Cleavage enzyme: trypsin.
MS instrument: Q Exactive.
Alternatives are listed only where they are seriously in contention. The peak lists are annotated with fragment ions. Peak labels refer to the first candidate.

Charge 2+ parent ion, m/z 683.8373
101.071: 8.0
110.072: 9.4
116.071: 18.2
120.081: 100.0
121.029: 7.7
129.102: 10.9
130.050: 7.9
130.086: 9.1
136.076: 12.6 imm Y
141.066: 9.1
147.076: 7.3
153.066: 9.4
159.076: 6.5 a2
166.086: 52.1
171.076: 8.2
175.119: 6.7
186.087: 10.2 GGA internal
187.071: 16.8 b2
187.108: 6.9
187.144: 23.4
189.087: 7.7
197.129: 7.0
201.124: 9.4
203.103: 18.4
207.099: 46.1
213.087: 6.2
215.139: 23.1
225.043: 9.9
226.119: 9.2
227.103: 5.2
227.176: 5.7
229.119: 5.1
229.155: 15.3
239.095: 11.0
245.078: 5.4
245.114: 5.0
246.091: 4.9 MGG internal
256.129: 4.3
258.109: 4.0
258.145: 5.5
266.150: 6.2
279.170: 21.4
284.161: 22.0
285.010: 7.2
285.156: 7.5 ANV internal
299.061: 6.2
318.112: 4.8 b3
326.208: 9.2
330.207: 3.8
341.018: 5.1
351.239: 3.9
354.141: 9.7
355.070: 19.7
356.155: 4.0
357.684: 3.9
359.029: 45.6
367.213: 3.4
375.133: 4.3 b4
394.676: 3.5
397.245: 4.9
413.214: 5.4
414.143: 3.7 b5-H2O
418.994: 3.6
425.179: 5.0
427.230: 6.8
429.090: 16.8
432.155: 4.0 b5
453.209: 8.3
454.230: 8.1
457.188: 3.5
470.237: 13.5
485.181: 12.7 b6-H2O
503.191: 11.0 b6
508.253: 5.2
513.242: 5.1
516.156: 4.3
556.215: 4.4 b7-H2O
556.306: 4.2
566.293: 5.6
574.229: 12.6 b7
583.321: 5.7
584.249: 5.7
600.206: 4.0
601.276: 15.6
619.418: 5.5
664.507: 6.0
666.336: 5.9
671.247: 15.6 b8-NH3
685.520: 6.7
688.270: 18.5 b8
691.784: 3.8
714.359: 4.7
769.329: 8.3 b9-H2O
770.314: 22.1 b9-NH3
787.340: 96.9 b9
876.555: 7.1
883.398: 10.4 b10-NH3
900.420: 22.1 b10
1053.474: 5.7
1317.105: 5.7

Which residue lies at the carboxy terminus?
Y (tyrosine).

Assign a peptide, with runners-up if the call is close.
1. ADMGGAANVLATIY 99%

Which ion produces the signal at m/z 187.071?
It is b2 at m/z 187.071: the first 2 residues (AD), charge 1+.